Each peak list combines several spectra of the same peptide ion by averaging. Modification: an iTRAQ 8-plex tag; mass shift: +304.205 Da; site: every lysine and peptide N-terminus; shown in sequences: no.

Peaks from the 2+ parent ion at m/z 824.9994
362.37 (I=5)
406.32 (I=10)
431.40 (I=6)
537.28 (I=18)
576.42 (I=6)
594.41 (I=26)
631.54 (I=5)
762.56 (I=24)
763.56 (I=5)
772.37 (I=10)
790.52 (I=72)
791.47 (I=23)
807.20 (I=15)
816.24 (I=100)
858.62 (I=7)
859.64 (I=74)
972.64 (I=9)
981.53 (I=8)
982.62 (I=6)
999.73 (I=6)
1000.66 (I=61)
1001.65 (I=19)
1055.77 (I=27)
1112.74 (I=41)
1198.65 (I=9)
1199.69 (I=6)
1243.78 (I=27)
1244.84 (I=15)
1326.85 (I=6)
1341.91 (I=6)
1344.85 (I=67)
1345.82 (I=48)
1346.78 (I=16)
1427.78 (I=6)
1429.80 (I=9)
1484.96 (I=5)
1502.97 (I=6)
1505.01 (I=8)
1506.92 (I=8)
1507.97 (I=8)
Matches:
- TMGPVPLPTK, confident
Modified residues: only the fixed ones
Elemental formula: C61[13C]14H129N17[15N]2O19S
Calculated monoisotopic mass: 1647.9843 Da
Bond coverage: 7 of 9
Residues whose order the peaks leave open: P4-V5, P8-T9
Ion assignments: 762.56 y4, 859.64 y5, 1055.77 y7, 1112.74 y8, 1243.78 y9, 406.32 b1, 537.28 b2, 594.41 b3, 790.52 b5, 1000.66 b7, 1198.65 b9, 631.54 y3-18, 576.42 b3-18, 772.37 b5-18, 972.64 a7, 816.24 parent-18^2, 763.56 y4 iso1, 791.47 b5 iso1, 1001.65 b7 iso1, 1199.69 b9 iso1, 1244.84 y9 iso1

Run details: Sample: Arabidopsis thaliana. For these spectra the fragmentation method was CID. MS2 resolution: low (0.5 m/z tolerance).